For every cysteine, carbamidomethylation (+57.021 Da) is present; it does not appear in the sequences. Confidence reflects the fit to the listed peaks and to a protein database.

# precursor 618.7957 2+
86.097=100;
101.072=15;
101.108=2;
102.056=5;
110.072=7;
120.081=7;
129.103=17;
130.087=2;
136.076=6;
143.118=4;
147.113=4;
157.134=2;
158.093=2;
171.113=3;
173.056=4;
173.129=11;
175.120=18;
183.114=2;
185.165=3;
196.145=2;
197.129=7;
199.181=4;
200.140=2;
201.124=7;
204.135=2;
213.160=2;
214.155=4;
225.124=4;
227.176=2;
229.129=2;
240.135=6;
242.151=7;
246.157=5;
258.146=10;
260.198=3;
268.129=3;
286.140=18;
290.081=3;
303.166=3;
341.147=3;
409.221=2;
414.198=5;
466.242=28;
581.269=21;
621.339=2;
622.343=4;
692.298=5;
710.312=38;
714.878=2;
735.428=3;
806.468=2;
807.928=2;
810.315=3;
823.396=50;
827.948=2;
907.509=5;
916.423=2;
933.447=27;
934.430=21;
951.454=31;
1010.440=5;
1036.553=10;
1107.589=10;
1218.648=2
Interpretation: DGIQLEDGYAR (prob. 0.99)
Chemical formula: C52H81N15O20 | Monoisotopic mass: 1235.5782 Da | Mass error: -1.1 ppm | Explained intensity: 73% | Cleavages seen: 9 of 10 | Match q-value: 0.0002 | Precursor neutral mass: 1235.577 Da | Order taken from the database: D1-G2
Peaks accounted for: 86.097: imm. L/I, 823.396: y7, 710.312: y6, 951.454: y8, 466.242: y4, 933.447: y8-H2O, 581.269: y5, 934.430: y8-NH3, 175.120: y1, 286.140: b3, 101.072: imm. Q, 258.146: a3, 242.151: internal IQ, 136.076: imm. Y, 414.198: b4, 692.298: y6-H2O, 246.157: y2, 102.056: imm. E, 143.118: internal GI-CO, 173.056: b2, 214.155: internal IQ-CO, 268.129: b3-H2O, 171.113: internal GI, 229.129: y2-NH3, 158.093: y1-NH3, 409.221: y3

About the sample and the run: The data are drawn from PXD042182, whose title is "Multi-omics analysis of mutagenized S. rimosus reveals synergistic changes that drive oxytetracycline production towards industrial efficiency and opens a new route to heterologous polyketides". Sample source (organism): Streptomyces rimosus subsp. rimosus. The sample: material: cells. enzyme=trypsin. Spectra from Q Exactive HF. Peaks come from MaxQuant's processed lists, in which most multiply charged fragments are given as 1+.